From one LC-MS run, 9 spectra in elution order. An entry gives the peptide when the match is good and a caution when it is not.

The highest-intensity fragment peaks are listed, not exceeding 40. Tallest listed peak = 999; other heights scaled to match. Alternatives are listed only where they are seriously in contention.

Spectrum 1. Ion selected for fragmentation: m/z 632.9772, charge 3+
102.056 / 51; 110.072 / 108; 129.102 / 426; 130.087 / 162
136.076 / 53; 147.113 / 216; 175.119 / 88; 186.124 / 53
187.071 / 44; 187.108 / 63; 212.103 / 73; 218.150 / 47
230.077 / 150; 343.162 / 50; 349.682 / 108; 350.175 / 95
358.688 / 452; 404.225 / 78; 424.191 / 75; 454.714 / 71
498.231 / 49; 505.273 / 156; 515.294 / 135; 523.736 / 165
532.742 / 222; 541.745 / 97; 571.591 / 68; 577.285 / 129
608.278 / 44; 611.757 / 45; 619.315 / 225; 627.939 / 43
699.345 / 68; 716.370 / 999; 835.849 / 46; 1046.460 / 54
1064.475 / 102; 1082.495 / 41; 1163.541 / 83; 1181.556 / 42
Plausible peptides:
1. DNLQHK(cam)DSSVPNTGTAR [65%]
2. DNLQHKD(cam)SSVPNTGTAR [5%]
3. another sequence or form [30%]
Ions assigned, assuming the first:
  175.119 y1
  404.225 y4
  505.273 y5
  619.315 y6
  716.370 y7
  358.688 y7++
  230.077 b2
  343.162 b3
  608.278 b5
  454.714 b7++
  498.231 b8++
  1082.495 b9
  541.745 b9++
  1181.556 b10
  699.345 y7-NH3
  349.682 y7-H2O++
  350.175 y7-NH3++
  1064.475 b9-H2O
  532.742 b9-H2O++
  1163.541 b10-H2O
  187.108 int SV
  212.103 int PN
  110.072 Imm-H

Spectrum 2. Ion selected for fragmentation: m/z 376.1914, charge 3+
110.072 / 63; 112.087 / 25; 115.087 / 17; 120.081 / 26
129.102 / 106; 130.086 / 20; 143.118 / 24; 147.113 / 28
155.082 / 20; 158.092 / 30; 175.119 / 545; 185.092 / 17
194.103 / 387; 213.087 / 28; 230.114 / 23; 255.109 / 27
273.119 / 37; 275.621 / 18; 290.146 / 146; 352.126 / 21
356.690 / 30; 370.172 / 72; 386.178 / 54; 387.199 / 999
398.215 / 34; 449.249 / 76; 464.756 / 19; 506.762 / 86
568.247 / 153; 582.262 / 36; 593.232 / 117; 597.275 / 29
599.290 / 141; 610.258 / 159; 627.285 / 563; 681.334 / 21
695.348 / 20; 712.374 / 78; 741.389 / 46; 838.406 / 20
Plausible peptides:
1. NN(deam)RPSGIPDR [90%]
2. N(deam)NRPSGIPDR [5%]
Chemical formula: C45H75N17O17
Calculated mass: 1125.5527 Da
From protein: Immunoglobulin lambda variable 3-19 (IGLV3-19, P01714)
Residues: 70-79
Taxon: Homo sapiens
Order not shown by the fragments: P4-G6
Ions assigned, assuming the first:
  175.119 y1
  290.146 y2
  387.199 y3
  194.103 y3++
  741.389 y7
  449.249 y8++
  506.762 y9++
  386.178 b3
  627.285 b6
  158.092 y1-NH3
  273.119 y2-NH3
  370.172 y3-NH3
  610.258 b6-NH3
  599.290 a6
  185.092 int PS
  213.087 int PD
  398.215 int RPSG
  112.087 Imm-R-NH3

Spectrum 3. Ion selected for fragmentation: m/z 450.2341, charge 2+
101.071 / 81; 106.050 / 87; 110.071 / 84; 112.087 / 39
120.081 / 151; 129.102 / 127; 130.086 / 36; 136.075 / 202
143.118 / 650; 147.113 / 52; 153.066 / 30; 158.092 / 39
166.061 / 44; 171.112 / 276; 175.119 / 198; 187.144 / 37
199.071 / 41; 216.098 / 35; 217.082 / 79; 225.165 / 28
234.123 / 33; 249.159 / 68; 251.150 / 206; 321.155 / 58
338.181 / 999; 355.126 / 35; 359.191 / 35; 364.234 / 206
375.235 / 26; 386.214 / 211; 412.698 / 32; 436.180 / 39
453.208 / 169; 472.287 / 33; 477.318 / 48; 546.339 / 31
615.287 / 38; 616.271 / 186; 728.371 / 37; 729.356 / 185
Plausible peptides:
1. AVLYN(deam)YR [99%]
Chemical formula: C42H62N10O12
Calculated mass: 898.4549 Da
From protein: Complement C3 (C3, P01024)
Residues: 849-855
Taxon: Homo sapiens
Order not shown by the fragments: A1-V2
Ions assigned:
  175.119 y1
  338.181 y2
  453.208 y3
  616.271 y4
  729.356 y5
  171.112 b2
  158.092 y1-NH3
  321.155 y2-NH3
  436.180 y3-NH3
  143.118 a2
  112.087 Imm-R-NH3
  136.075 Imm-Y

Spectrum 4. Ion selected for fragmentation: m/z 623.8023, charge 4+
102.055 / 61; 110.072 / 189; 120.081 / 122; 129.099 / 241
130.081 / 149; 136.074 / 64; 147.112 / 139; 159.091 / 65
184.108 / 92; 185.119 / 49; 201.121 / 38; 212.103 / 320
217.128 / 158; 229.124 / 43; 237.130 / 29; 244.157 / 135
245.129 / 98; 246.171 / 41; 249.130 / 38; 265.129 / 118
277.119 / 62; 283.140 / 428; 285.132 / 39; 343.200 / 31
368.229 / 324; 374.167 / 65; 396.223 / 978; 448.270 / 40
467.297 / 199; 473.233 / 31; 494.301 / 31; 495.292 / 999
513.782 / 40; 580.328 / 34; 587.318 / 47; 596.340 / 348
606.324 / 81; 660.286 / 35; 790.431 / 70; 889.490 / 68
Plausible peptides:
1. PFEVKDTEEEDFHVDQVTTVK [90%]
Chemical formula: C110H166N26O40
Calculated mass: 2491.1755 Da
From protein: Alpha-1-antitrypsin (SERPINA1, P01009)
Residues: 221-241
Taxon: Homo sapiens
Order not shown by the fragments: P1-F2, K5-D11, D15-V17, T18-V20
Ions assigned:
  147.112 y1
  448.270 y4
  790.431 y7
  889.490 y8
  513.782 y9++
  587.318 y10++
  245.129 b2
  374.167 b3
  473.233 b4
  660.286 b11++
  102.055 Imm-E
  110.072 Imm-H
  120.081 Imm-F

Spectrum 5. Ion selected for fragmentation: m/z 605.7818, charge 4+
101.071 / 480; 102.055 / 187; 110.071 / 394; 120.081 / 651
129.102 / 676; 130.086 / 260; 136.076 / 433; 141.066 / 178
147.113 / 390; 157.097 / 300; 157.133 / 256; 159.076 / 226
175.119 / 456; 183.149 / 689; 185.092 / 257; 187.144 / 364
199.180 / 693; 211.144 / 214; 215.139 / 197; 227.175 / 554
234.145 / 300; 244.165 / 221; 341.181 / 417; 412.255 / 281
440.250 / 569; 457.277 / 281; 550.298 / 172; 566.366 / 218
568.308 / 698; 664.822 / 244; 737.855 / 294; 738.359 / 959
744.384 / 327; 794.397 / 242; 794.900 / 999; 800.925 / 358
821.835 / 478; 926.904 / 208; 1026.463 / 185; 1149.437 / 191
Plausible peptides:
1. SPVGVQPILNEHTFC(gsh)AGMSK [35%]
2. another sequence or form [65%]
Ions assigned:
  147.113 y1
  234.145 y2
  1149.437 y8
  821.835 y12++
  926.904 y14++
  185.092 b2
  341.181 b4
  440.250 b5
  568.308 b6
  129.102 y1-H2O
  130.086 y1-NH3
  550.298 b6-H2O
  157.097 a2
  412.255 a5
  101.071 Imm-Q
  102.055 Imm-E
  110.071 Imm-H
  120.081 Imm-F

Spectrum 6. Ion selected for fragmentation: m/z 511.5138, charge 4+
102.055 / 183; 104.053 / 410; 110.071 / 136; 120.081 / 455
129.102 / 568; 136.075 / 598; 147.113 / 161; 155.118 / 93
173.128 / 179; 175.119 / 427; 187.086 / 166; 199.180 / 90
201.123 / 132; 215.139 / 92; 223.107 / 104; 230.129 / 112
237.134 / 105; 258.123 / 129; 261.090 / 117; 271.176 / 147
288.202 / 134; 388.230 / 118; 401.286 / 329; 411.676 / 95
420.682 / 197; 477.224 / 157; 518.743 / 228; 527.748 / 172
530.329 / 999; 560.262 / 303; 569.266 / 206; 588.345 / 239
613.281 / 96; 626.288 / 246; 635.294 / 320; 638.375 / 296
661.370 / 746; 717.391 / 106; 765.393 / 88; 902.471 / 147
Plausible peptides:
1. NNK(cam)DSHSLTTNIMEILR [45%]
2. NNKDSH(cam)SLTTNIMEILR [25%]
3. another sequence or form [30%]
Ions assigned, assuming the first:
  175.119 y1
  288.202 y2
  401.286 y3
  530.329 y4
  661.370 y5
  420.682 b7++
  477.224 b8++
  527.748 b9++
  635.294 b11++
  271.176 y2-NH3
  411.676 b7-H2O++
  518.743 b9-H2O++
  569.266 b10-H2O++
  626.288 b11-H2O++
  173.128 int SL-CO
  201.123 int SL
  215.139 int LT
  261.090 int ME
  102.055 Imm-E
  104.053 Imm-M
  110.071 Imm-H

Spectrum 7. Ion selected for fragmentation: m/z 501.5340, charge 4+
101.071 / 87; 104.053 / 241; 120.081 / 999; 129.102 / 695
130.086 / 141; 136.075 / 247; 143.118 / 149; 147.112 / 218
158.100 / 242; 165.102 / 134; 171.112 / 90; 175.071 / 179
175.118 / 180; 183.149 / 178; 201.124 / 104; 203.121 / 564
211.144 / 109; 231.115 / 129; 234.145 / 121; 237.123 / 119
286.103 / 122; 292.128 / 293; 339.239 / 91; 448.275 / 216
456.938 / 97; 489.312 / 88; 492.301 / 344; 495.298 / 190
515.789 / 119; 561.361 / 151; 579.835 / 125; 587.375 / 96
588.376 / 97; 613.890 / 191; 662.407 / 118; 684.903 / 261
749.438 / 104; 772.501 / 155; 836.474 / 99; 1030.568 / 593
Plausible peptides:
1. MVSGFIPLKPTVK(cam)MLER [30%]
2. another sequence or form [70%]
Ions assigned:
  175.118 y1
  1030.568 y8
  515.789 y8++
  579.835 y9++
  684.903 y11++
  456.938 y11+++
  231.115 b2
  203.121 a2
  292.128 int SGF
  339.239 int PLK
  104.053 Imm-M
  120.081 Imm-F

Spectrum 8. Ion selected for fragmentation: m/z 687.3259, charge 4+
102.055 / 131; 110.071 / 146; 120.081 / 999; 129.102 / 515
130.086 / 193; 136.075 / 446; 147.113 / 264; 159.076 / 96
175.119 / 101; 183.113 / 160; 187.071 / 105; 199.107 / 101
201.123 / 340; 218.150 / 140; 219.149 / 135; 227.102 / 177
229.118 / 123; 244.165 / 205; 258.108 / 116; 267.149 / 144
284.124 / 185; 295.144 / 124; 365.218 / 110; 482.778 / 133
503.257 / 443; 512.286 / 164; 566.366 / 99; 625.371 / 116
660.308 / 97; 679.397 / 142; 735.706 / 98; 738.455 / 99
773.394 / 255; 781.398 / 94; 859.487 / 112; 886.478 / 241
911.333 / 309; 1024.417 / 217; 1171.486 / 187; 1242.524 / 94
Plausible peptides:
1. EVGTPHGIILDSVDAAFIC(gsh)PGSSR [40%]
2. another sequence or form [60%]
Ions assigned:
  175.119 y1
  503.257 y5
  911.333 y6
  1024.417 y7
  1171.486 y8
  1242.524 y9
  229.118 b2
  660.308 b7-H2O
  773.394 b8-H2O
  886.478 b9-H2O
  102.055 a1
  201.123 a2
  159.076 int GT
  187.071 int DA
  199.107 int TP
  258.108 int DAA
  110.071 Imm-H
  120.081 Imm-F

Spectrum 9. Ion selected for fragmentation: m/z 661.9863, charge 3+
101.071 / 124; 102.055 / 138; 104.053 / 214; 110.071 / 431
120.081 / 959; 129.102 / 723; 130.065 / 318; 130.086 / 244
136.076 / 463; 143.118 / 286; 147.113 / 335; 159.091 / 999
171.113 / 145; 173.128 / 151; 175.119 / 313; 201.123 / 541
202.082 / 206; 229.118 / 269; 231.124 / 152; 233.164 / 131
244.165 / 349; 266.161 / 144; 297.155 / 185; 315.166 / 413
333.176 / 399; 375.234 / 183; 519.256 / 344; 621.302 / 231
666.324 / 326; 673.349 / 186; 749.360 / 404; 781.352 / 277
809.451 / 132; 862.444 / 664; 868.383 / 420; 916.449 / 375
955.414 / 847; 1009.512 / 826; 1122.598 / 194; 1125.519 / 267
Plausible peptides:
1. KHYLMWGLSSDFWGEK [99%]
Chemical formula: C94H130N22O24S
Calculated mass: 1982.9349 Da
From protein: Complement C3 (C3, P01024)
Residues: 1600-1615
Taxon: Homo sapiens
Order not shown by the fragments: K1-H2, Y3-M5, G14-E15
Ions assigned:
  147.113 y1
  333.176 y3
  519.256 y4
  666.324 y5
  781.352 y6
  868.383 y7
  955.414 y8
  1125.519 y10
  266.161 b2
  673.349 b5
  916.449 b7
  129.102 y1-H2O
  130.086 y1-NH3
  315.166 y3-H2O
  143.118 int GL-CO
  171.113 int GL
  173.128 int LS-CO
  201.123 int LS
  102.055 Imm-E
  104.053 Imm-M
  110.071 Imm-H
  120.081 Imm-F
  136.076 Imm-Y
  159.091 Imm-W

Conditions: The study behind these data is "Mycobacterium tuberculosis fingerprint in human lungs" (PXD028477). The study's record names Homo sapiens and Mycobacterium tuberculosis H37Rv. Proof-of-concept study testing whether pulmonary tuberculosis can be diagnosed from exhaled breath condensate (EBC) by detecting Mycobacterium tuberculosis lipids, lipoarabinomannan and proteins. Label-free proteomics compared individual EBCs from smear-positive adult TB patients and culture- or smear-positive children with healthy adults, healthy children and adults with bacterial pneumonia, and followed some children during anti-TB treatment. EBC lyophilised; 35 µg protein in 5% SDS, TCEP/chloroacetamide, S-Trap trypsin digestion; nanoLC C18 50 cm, 60 min gradient, Q Exactive HF-X DDA top12 HCD; Mascot search against human and M. tuberculosis H37Rv. Recorded for this sample: material: exhaled breath condensate; extract: total protein, trypsin digest. The digest was prepared with trypsin. Instrument = Q Exactive HF-X.